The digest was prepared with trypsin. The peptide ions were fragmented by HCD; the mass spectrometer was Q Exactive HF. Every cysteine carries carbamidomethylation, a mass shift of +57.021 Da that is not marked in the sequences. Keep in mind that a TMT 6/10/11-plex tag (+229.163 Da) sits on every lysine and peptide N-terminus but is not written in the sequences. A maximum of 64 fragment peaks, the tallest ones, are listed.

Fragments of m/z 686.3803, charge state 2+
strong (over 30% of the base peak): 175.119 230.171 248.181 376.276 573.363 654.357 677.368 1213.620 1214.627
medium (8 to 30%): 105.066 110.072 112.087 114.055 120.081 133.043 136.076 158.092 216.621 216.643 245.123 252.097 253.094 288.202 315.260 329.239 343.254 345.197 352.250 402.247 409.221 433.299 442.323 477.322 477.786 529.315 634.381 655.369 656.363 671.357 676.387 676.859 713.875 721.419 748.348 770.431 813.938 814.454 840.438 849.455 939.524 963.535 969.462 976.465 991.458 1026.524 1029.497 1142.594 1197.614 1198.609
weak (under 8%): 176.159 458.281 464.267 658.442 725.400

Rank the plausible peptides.
IYQSIEFSR
Conf.: very likely
Alternative assignments: none

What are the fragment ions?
[(112.087, "Imm-R-NH3"), (120.081, "Imm-F"), (136.076, "Imm-Y"), (158.092, "y1-NH3"), (175.119, "y1"), (230.171, "whole tag"), (245.123, "y2-NH3"), (315.260, "a1"), (343.254, "b1"), (409.221, "y3"), (634.381, "b3"), (677.368, "parent-H2O^2"), (721.419, "b4"), (963.535, "b6"), (1029.497, "y8"), (1197.614, "b8"), (1198.609, "b8 isotope")]

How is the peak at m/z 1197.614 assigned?
The peak at m/z 1197.614 is the ion b8, which here means the first 8 residues (IYQSIEFS), charge 1+.

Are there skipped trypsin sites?
None present.

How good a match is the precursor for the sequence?
Using the theoretical m/z of 686.3771, one obtains an error of +4.6 ppm.

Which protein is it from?
Eukaryotic translation initiation factor 3 subunit A (Eif3a, Q1JU68), residues 446 to 454.